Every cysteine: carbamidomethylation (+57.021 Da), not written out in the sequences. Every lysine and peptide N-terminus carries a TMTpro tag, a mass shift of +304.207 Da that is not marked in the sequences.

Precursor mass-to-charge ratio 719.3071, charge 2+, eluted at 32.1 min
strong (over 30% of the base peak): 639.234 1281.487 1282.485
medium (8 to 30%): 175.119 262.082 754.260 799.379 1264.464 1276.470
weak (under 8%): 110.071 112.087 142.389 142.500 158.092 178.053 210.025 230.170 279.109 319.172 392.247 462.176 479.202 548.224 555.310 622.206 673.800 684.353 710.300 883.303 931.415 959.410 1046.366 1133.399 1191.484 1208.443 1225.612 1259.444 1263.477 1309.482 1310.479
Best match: SYEDCCGSR
Confidence: 99%
Matched intensity: 29%
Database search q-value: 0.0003
Protein match: WW domain binding protein VOPP1 (Vopp1, Q8R1C3)
Measured neutral mass: 1436.600 Da
Matched peaks:
- 639.234: y5
- 799.379: b4
- 754.260: y6
- 175.119: y1
- 684.353: b3
- 392.247: b1
- 1046.366: y8
- 555.310: b2
- 158.092: y1-17
- 622.206: y5-17
- 959.410: b5
- 710.300: p-18^2
- 112.087: immonium R-17
- 462.176: y4-17
- 319.172: y3
- 479.202: y4
- 883.303: y7
- 931.415: a5

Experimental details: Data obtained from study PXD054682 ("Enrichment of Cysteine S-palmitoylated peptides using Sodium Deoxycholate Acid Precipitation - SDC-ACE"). Organisms in this study: Acyrthosiphon pisum and Mus musculus. Digestion of the proteins employed trypsin. Ion dissociation was performed by HCD.